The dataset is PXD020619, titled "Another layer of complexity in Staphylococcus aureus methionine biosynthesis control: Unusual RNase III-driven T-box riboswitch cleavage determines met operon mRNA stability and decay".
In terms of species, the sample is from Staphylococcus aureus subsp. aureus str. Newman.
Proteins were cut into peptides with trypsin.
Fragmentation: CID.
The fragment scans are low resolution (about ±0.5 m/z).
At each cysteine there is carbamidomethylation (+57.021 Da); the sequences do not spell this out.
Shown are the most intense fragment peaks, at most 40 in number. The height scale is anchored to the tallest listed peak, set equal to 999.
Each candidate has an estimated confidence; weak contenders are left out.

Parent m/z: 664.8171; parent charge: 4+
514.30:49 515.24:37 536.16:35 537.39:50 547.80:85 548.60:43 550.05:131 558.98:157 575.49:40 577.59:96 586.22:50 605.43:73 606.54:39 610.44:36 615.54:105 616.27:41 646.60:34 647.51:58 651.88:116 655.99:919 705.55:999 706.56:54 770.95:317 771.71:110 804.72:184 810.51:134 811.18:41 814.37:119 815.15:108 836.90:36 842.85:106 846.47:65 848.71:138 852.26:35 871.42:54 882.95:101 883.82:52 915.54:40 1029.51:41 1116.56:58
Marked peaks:
| m/z | ion |
|---|---|
| 547.80 | y9++ |
| 605.43 | y10++ +D |
| 655.99 | y11++ +T |
| 705.55 | y12++ +V |
| 770.95 | y13++ +M |
| 814.37 | y14++ +S |
| 871.42 | y15++ +N |
| 810.51 | y20+++ |
| 848.71 | y21+++ +N |
| 915.54 | b7+ |
| 1029.51 | b8+ +N |
| 1116.56 | b9+ +S |
| 558.98 | b9++ |
Putative peptide: LNYHEEENSMVTDFEDLK(+8)ELGK(+8)
Confidence in the match: very likely, 90%
Mods: a heavy SILAC label on K18 and a heavy SILAC label on K22 | Calculated monoisotopic mass: 2655.2345 Da | Backbone bonds with an ion: 9 of 21 | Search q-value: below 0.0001 | Observed mass: 2655.239 Da